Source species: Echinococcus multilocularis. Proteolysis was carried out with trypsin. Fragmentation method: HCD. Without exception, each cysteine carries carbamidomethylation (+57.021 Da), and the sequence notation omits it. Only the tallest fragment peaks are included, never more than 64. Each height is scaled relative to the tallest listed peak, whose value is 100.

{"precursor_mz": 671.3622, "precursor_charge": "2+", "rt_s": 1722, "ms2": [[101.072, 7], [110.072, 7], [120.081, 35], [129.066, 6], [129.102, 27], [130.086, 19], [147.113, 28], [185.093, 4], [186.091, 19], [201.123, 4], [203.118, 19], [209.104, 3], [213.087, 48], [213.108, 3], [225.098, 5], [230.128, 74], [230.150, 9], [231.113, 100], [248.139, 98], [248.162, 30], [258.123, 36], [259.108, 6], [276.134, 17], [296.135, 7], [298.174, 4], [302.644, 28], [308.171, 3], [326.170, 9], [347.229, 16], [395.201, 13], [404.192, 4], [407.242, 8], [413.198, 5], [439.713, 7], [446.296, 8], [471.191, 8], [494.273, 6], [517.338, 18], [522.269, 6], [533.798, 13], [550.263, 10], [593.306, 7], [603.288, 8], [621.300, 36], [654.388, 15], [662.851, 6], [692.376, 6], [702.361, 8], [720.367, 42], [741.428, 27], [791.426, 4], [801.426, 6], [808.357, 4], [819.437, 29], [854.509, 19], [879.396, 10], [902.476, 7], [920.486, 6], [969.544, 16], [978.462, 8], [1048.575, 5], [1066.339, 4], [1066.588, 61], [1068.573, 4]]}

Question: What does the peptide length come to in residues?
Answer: Residues: 12.

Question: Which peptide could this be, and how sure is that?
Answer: {"QFPDLSHAVVTK": "99%"}

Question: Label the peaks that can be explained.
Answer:
mz,ion
101.072,a1+
110.072,imm. H
120.081,imm. F
129.102,y1-H2O+
130.086,y1-NH3+
147.113,y1+
185.093,int PD-CO
201.123,int LS
209.104,int HA
213.087,int PD
225.098,int SH
230.150,y2-H2O+
248.139,a2+
248.162,y2+
258.123,b2-H2O+
259.108,b2-NH3+
276.134,b2+
296.135,int SHA
308.171,int HAV
326.170,int PDL
347.229,y3+
395.201,int SHAV
404.192,b7-H2O++
407.242,int HAVV
413.198,b7++
439.713,b8-H2O++
446.296,y4+
471.191,b4-NH3+
517.338,y5+
533.798,y10++
550.263,int PDLSH
621.300,int PDLSHA
654.388,y6+
662.851,precursor-NH3++
741.428,y7+
808.357,b7-NH3+
854.509,y8+
879.396,b8-NH3+
969.544,y9+
978.462,b9-NH3+
1048.575,y10-H2O+
1066.588,y10+

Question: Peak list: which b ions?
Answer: b2 and b7.